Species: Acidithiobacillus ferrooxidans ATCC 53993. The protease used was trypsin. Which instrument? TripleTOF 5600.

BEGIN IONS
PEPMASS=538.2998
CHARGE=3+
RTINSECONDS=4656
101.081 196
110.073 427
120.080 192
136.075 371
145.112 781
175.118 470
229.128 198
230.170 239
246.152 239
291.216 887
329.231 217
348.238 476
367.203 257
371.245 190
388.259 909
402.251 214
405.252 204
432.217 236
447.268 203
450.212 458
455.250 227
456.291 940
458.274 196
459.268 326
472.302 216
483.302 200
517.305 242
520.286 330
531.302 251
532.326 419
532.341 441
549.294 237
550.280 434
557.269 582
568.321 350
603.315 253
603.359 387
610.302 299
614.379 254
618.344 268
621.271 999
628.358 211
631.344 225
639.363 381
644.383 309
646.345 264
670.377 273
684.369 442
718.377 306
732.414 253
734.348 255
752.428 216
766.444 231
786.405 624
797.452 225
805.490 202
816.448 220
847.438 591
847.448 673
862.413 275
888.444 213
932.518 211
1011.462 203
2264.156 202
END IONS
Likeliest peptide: [iTRAQ4plex]-K[iTRAQ4plex]DAEDYFPLAR - confident, 99%
Mods: an iTRAQ 4-plex tag on the N-terminus and an iTRAQ 4-plex tag on K1; Error: +17.0 ppm; Explained intensity: 21%; Bond coverage: 7 of 10; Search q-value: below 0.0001; Measured neutral mass: 1611.878 Da; Residues the ladder does not order: K1-D2, Y6-F7, P8-L9
Fragment matches: F immonium at 120.08, Y immonium at 136.08, y_1+ at 175.12, y_2-NH3+ at 229.13, y_2+ at 246.15, y_7-H2O++ at 432.22, y_4+ at 456.29, b_2+ at 532.33, b_3+ at 603.36, b_9++ at 684.37, b_4+ at 732.41, b_5+ at 847.44